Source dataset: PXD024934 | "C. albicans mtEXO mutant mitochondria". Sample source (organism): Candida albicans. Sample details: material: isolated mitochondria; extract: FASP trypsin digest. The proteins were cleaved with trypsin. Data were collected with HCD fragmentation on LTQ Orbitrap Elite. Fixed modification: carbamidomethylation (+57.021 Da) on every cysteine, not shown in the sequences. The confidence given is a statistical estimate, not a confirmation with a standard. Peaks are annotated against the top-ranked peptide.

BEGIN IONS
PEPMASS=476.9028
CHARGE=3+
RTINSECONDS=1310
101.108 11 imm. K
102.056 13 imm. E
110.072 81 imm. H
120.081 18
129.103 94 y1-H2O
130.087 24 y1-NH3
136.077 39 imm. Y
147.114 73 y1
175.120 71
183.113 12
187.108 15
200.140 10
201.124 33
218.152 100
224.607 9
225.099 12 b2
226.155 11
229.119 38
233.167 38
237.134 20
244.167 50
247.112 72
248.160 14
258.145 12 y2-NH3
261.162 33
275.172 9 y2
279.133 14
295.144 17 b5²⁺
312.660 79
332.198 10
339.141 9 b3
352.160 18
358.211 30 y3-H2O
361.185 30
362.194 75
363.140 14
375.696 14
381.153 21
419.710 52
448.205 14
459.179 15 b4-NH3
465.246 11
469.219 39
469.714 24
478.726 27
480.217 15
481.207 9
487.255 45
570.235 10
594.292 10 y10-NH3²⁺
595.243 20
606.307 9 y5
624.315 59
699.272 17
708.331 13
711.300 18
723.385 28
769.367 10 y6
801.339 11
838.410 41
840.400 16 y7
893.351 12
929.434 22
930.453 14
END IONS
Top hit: SHNHLAYETTQK
Conf.: 99%
PTMs: none
Explained intensity: 27%
From protein: Calcineurin-like phosphoesterase domain-containing protein (CAALFM_C300470WA, Q5A7P8)
Residues: 349-360
Taxon: Candida albicans
Precursor neutral mass: 1427.687 Da